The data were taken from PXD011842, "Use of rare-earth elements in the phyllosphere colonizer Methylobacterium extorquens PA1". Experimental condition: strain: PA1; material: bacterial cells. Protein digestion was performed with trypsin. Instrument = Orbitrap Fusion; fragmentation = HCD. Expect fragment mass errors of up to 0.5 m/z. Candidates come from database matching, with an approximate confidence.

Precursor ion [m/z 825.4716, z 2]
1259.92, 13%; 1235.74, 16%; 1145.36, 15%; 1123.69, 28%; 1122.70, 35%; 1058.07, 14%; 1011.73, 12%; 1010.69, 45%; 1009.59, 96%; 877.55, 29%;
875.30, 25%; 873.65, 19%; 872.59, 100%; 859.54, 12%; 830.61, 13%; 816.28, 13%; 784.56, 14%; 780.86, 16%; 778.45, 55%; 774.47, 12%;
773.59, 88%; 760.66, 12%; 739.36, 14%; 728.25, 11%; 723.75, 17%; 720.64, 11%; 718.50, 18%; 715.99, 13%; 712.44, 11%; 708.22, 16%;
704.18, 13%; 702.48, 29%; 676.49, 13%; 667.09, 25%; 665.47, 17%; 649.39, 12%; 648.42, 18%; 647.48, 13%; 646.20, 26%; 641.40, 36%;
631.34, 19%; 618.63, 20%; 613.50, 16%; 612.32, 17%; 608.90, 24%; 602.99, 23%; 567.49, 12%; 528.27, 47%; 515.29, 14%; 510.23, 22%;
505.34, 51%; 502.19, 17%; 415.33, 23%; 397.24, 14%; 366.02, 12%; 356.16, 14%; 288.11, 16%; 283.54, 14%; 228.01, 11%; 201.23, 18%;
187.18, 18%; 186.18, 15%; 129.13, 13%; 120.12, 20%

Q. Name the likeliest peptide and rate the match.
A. TLAELIHVAVTQAQR [very high]

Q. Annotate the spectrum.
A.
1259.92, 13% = ?; 1235.74, 16% = y11; 1145.36, 15% = ?; 1123.69, 28% = y10 M+1; 1122.70, 35% = y10; 1058.07, 14% = ?; 1011.73, 12% = ?; 1010.69, 45% = y9 M+1; 1009.59, 96% = y9; 877.55, 29% = b8;
875.30, 25% = ?; 873.65, 19% = y8 M+1; 872.59, 100% = y8; 859.54, 12% = b8-H2O; 830.61, 13% = ?; 816.28, 13% = ?; 784.56, 14% = ?; 780.86, 16% = ?; 778.45, 55% = b7; 774.47, 12% = y7 M+1;
773.59, 88% = y7; 760.66, 12% = ?; 739.36, 14% = ?; 728.25, 11% = ?; 723.75, 17% = ?; 720.64, 11% = ?; 718.50, 18% = y13++; 715.99, 13% = ?; 712.44, 11% = ?; 708.22, 16% = ?;
704.18, 13% = ?; 702.48, 29% = y6; 676.49, 13% = ?; 667.09, 25% = ?; 665.47, 17% = ?; 649.39, 12% = ?; 648.42, 18% = ?; 647.48, 13% = ?; 646.20, 26% = ?; 641.40, 36% = b6;
631.34, 19% = ?; 618.63, 20% = y11++; 613.50, 16% = ?; 612.32, 17% = ?; 608.90, 24% = ?; 602.99, 23% = ?; 567.49, 12% = ?; 528.27, 47% = b5; 515.29, 14% = ?; 510.23, 22% = b5-H2O;
505.34, 51% = y9++; 502.19, 17% = y4; 415.33, 23% = b4; 397.24, 14% = b4-H2O; 366.02, 12% = ?; 356.16, 14% = y3-H2O; 288.11, 16% = ?; 283.54, 14% = ?; 228.01, 11% = ?; 201.23, 18% = ?;
187.18, 18% = a2; 186.18, 15% = ?; 129.13, 13% = ?; 120.12, 20% = ?

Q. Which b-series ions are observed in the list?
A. b4, b5, b6, b7 and b8.